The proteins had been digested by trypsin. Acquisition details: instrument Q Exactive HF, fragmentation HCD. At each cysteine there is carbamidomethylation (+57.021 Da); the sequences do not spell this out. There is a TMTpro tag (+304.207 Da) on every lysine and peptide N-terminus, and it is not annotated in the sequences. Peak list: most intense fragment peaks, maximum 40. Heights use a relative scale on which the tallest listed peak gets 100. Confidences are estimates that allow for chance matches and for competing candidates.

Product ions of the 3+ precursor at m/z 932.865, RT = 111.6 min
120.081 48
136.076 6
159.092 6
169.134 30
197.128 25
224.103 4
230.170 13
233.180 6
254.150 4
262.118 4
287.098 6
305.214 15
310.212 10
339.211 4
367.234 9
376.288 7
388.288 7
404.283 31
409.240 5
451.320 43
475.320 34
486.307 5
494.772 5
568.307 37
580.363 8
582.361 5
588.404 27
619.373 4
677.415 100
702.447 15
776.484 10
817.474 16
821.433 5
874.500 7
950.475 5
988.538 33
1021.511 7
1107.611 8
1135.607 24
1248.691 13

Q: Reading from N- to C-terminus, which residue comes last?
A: Lysine (K).

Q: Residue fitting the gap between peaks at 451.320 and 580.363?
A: The peaks are 129.043 apart, matching glutamate (E) with residue mass 129.043.

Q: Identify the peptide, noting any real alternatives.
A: VALNDGNFIPVLGFGTTVPEK
Confidence in the match: secure, 99%
Also possible: none found

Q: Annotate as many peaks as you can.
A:
| m/z | ion |
|---|---|
| 120.081 | imm. F |
| 169.134 | int(PV-CO) |
| 197.128 | int(PV) |
| 262.118 | int(NF) |
| 287.098 | int(NDG) |
| 305.214 | tag ion |
| 310.212 | int(IPV) |
| 339.211 | y3++ |
| 367.234 | int(PVLG) |
| 376.288 | a1 |
| 404.283 | b1 |
| 451.320 | y1 |
| 475.320 | b2 |
| 580.363 | y2 |
| 588.404 | b3 |
| 677.415 | y3 |
| 702.447 | b4 |
| 776.484 | y4 |
| 817.474 | b5 |
| 874.500 | b6 |
| 988.538 | b7 |
| 1107.611 | a8 |
| 1135.607 | b8 |
| 1248.691 | b9 |

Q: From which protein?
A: 3-alpha-hydroxysteroid dehydrogenase (Akr1c9, P23457), residues 8 to 28.

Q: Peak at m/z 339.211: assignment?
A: mz=339.211; ion=y3++; description=the last 3 residues (PEK), charge 2+

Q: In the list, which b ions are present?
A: b1, b2, b3, b4, b5, b6, b7, b8 and b9.

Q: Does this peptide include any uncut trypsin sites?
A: No.